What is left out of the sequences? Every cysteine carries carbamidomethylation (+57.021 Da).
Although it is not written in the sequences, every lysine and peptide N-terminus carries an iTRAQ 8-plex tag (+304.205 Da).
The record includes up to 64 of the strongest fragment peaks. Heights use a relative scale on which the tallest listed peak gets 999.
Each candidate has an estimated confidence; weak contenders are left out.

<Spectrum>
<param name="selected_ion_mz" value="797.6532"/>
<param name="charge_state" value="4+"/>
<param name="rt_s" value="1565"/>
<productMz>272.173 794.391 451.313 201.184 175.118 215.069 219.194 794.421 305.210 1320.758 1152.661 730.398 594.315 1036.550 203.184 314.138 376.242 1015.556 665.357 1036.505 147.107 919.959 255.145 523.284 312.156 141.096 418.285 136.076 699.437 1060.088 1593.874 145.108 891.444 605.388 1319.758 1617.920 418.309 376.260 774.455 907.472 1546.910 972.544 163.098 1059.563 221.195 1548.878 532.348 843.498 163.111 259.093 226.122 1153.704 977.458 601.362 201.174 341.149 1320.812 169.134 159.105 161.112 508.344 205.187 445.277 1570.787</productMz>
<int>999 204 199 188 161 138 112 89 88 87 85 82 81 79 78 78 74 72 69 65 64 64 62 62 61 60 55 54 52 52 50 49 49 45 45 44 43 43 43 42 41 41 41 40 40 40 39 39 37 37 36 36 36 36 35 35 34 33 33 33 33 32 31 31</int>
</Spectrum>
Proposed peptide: AM(+15.99)AAEIEVVDGPNDEGEMFTRPGK (confidence 99%)
PTMs: oxidation on M2
Formula: C122[13C]14H219N35[15N]2O46S2
Mass error: +1.6 ppm
Share of listed intensity explained: 25%
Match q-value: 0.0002
Measured neutral mass: 3186.584 Da
Residues the ladder does not order: P12-N13, D14-R21
Ion assignments:
- 451.313: y1
- 508.344: y2
- 605.388: y3
- 1570.787: y11
- 891.444: y13 2+
- 919.959: y14 2+
- 977.458: y15 2+
- 376.242: b1
- 523.284: b2
- 594.315: b3
- 665.357: b4
- 794.391: b5
- 907.472: b6
- 1036.505: b7
- 601.362: b4-CH4SO
- 730.398: b5-CH4SO
- 305.210: whole tag

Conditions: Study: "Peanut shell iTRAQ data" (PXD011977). The sample was taken from Arachis hypogaea. Conditions of this sample: run type: fraction series; material: shell; extract: high-pH reversed-phase peptide fraction; itraq channels: mixed treatment conditions. Peptides were produced with trypsin as the protease. The mass spectrometer used for acquisition was TripleTOF 5600.